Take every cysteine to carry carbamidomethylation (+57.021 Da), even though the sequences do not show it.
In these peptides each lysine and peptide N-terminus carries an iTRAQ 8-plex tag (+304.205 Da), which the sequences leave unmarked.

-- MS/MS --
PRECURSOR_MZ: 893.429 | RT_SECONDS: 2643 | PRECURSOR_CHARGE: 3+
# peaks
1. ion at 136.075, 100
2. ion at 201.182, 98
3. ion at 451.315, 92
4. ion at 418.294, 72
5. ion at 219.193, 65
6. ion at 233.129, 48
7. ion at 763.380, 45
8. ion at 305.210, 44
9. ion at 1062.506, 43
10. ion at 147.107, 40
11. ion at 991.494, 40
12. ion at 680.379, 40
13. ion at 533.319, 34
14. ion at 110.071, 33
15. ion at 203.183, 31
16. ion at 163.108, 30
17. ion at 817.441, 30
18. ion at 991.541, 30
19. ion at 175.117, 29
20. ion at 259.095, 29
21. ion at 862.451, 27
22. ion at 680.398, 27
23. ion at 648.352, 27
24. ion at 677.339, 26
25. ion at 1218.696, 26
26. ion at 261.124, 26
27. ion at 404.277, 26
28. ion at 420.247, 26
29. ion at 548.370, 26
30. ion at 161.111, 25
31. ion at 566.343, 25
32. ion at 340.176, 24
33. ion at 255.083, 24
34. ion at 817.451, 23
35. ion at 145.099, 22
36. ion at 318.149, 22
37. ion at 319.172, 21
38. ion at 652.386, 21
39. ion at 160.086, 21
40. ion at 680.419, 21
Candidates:
  IN[Deamidated]DDVEAPYGYMEYFDK | 0.50
  LN[Deamidated]DDVEAPYGYMEYFDK | 0.50
The sequence fits with Ile and with Leu.
Observed mass: 2677.265 Da
Assignments (top candidate): {"136.075": "Imm-Y", "451.315": "y1+", "418.294": "b1+", "763.380": "b4+", "305.210": "cleaved tag", "1062.506": "b7+", "991.494": "b6+", "533.319": "b2+", "862.451": "b5+", "648.352": "b3+", "566.343": "y2+"}

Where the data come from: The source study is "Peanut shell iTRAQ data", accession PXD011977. The sample originates from Arachis hypogaea. Recorded for this sample: run type: fraction series; material: shell; extract: high-pH reversed-phase peptide fraction; itraq channels: mixed treatment conditions. Enzyme used for proteolysis: trypsin. The instrument was TripleTOF 5600.